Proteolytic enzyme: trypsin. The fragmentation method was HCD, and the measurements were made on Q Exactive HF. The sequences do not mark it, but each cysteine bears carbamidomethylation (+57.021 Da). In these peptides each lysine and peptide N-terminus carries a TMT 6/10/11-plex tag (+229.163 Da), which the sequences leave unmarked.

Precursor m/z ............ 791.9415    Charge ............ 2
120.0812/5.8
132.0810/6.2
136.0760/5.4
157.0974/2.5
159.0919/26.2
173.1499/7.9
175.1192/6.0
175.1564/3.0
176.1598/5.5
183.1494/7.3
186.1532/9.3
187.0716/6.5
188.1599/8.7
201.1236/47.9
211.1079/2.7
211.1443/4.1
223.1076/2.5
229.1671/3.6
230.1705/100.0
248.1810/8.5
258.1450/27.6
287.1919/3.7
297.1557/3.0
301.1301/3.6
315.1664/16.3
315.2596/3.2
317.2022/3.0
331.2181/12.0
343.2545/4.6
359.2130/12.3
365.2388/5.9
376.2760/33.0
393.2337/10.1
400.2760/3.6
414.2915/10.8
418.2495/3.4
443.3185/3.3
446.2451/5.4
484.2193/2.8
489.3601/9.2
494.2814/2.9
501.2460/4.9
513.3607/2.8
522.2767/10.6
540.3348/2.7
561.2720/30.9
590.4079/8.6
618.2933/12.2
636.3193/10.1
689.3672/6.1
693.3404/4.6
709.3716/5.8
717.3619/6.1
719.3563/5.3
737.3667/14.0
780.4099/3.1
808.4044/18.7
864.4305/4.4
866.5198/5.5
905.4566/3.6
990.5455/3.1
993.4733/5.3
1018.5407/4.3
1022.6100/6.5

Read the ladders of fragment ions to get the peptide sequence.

The neutral mass of the precursor (m/z 791.9415, 2+) is 1581.868 Da.

y ions in order from the C-terminus, measured from water plus a proton (19.018):
y1 376.2760: +357.2582 = K(+229.16)
y2 489.3601: +113.0841 = L/I
y3 590.4079: +101.0478 = T
y5 866.5198: +276.1119 = possibly E + F (order not shown)
y? 1022.6100: +156.0902 = possibly R, or G + V (order not shown)
Remainder from the last y ion to MH+: 560.27 = an unread stretch

b ladder as read from the N-terminus, with a proton (1.007) as the base:
b1 359.2130: +358.2057 = E with the terminal +229.16
b2 446.2451: +87.0321 = S
b3 561.2720: +115.0269 = D
b4 618.2933: +57.0213 = G
b5 717.3619: +99.0686 = V
b6 864.4305: +147.0686 = F
b7 993.4733: +129.0428 = E
Remainder from the last b ion to MH+ minus water: 571.39 = an unread stretch

The peptide that matches is ESDGVFETLK, with a calculated mass of 1581.866 Da. Caveat: nothing in these steps tells L from I.

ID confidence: firm
Fragment assignments: [(376.2760, "y1"), (489.3601, "y2"), (590.4079, "y3"), (866.5198, "y5"), (1022.6100, "y7"), (359.2130, "b1"), (446.2451, "b2"), (561.2720, "b3"), (618.2933, "b4"), (717.3619, "b5"), (864.4305, "b6"), (993.4733, "b7"), (331.2181, "a1"), (418.2495, "a2"), (689.3672, "a5"), (120.0812, "imm F"), (230.1705, "intact tag")]